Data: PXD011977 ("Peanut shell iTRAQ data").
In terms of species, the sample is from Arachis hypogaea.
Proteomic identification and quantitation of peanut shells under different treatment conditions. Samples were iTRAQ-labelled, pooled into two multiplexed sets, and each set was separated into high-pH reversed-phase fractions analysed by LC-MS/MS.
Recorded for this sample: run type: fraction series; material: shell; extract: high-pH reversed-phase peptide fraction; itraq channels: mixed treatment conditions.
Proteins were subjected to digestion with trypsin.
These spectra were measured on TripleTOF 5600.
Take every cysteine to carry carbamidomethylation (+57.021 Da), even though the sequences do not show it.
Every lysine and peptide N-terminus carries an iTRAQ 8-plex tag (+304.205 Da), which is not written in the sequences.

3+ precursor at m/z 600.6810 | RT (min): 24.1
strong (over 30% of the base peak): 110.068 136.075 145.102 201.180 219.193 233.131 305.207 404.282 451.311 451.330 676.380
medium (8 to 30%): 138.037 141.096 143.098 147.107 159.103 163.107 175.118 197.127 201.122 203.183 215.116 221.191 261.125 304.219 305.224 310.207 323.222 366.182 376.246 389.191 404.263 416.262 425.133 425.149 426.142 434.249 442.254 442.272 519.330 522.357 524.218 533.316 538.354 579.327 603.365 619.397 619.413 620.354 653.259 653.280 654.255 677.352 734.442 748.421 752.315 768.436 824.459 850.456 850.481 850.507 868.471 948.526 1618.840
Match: VESFTVVDPAK, secure
Modified residues: only the fixed ones | Monoisotopic mass: 1799.0290 Da | Matched intensity: 18% | Backbone bonds with an ion: 8 of 10 | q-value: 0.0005 | Observed mass: 1799.021 Da | Order taken from the database: F4-T5
Peak identities:
* 451.311 = y1
* 522.357 = y2
* 619.413 = y3
* 310.207 = y3²⁺
* 734.442 = y4
* 404.282 = b1
* 533.316 = b2
* 620.354 = b3
* 868.471 = b5
* 850.456 = b5-H2O